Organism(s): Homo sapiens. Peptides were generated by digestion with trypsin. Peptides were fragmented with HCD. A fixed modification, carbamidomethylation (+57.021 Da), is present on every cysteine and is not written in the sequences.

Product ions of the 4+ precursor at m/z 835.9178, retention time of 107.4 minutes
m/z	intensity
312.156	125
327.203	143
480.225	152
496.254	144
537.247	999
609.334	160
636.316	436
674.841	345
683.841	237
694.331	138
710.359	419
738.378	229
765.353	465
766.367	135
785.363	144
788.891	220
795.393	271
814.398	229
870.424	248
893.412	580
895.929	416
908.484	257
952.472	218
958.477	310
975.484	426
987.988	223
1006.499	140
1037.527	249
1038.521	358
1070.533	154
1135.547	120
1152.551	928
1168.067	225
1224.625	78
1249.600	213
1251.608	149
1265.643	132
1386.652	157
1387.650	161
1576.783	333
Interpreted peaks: 480.23 y4, 496.25 b5, 537.25 y5, 609.33 b6, 636.32 y6, 738.38 b7, 765.35 y7, 795.39 b8, 814.40 y14^2, 893.41 y8, 895.93 y15^2, 908.48 b9, 952.47 y16^2, 987.99 y17^2, 1006.50 y9, 1037.53 b10, 1038.52 y18^2, 1135.55 y10, 1152.55 b11, 1168.07 b21^2, 1224.63 b22^2, 1249.60 y11, 1265.64 b12, 1386.65 y12, 1387.65 y12 13C
Hits:
1. VPNNALEGLEN[Deamidated]LTALYLQHNEIQEVGSSMR (fairly confident, 90%)
2. PVNNALEGLEN[Deamidated]LTALYLQHNEIQEVGSSMR (doubtful, 10%)
These differ by one swap of neighbours.
Mods: deamidation on N11
Molecular formula: C143H230N40O50S
Monoisotopic mass: 3339.6405 Da
Error: +0.5 ppm
Protein match: Fibromodulin (FMOD, Q06828)
Residues: 191-220
Order taken from the database: V1-A5, L17-Q18, S27-R30